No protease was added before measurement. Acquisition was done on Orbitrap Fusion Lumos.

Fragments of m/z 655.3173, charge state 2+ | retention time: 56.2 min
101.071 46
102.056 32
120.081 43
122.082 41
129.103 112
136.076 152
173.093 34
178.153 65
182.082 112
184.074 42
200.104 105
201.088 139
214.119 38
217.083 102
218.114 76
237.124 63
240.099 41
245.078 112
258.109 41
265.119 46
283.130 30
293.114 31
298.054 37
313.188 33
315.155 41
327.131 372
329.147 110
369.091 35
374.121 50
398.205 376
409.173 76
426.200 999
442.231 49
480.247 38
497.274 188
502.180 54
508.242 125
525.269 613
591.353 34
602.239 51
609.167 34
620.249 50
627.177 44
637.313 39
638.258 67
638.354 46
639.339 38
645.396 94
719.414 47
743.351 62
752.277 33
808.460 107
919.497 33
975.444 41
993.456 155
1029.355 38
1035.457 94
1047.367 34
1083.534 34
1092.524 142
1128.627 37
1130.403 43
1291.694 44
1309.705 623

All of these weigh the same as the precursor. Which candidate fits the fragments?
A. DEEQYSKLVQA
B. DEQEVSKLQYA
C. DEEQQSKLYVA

A. Series b and y, matched ions: 9 for A, 3 for B and 4 for C.

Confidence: high
Fragment matches: 101.071: imm(Q), 102.056: imm(E), 136.076: imm(Y), 200.104: y2-18, 201.088: y2-17, 217.083: a2, 218.114: y2, 245.078: b2, 374.121: b3, 502.180: b4, 645.396: y6, 752.277: b6, 808.460: y7, 919.497: y8-17, 975.444: b8-18, 993.456: b8, 1092.524: b9